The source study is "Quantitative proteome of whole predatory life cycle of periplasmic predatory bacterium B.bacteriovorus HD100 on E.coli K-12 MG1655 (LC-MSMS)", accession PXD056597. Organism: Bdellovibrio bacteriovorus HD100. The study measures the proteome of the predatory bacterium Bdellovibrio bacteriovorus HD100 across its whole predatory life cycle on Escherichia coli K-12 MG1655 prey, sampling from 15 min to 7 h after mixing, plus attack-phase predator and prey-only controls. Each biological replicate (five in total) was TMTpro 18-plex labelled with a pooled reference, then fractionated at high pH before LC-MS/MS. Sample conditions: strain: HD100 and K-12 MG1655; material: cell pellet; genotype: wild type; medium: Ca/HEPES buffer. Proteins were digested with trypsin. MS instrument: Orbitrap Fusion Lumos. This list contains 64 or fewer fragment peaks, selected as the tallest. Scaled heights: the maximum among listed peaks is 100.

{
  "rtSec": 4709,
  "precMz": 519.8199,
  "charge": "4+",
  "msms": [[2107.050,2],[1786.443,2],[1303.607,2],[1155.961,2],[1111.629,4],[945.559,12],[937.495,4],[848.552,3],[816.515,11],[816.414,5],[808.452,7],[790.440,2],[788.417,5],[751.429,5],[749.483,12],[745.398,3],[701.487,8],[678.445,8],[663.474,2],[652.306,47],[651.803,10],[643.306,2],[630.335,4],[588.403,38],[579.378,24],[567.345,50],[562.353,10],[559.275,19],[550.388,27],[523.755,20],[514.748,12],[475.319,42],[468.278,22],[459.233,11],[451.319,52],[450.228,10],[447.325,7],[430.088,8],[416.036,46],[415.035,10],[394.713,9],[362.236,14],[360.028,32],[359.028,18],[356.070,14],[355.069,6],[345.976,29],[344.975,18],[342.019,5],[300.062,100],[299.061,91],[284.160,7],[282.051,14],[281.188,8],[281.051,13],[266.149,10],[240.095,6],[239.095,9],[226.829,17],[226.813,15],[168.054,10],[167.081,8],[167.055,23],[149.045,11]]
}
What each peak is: 451.32: y1 +K[TMTpro], 579.38: y2 +Q, 678.45: y3 +V, 749.48: y4 +A, 848.55: y5 +V, 362.24: b1 +[TMTpro]-G, 475.32: b2 +I, 588.40: b3 +I, 701.49: b4 +L, 816.52: b5 +D, 945.56: b6 +E, 562.35: y2-NH3, 1111.63: b8-H2O, 447.33: a2, 266.15: int PSV-H2O, 284.16: int PSV
Proposed peptide: [TMTpro]-GIILDEPSVVAVQK[TMTpro] (0.99)
PTMs: a TMTpro tag on the N-terminus and a TMTpro tag on K14
From protein: Cell shape-determining protein MreB (mreB, Q6MR84)
Location: 48-61
Stretches of unproven order: P7-V9
Likely also present: [TMTpro]-HMGWTEAADLIVK[TMTpro], 4+, precursor 520.54. Ions: 550.39: y2, 630.34: b3, 663.47: y3, 816.41: b4, 1303.61: b9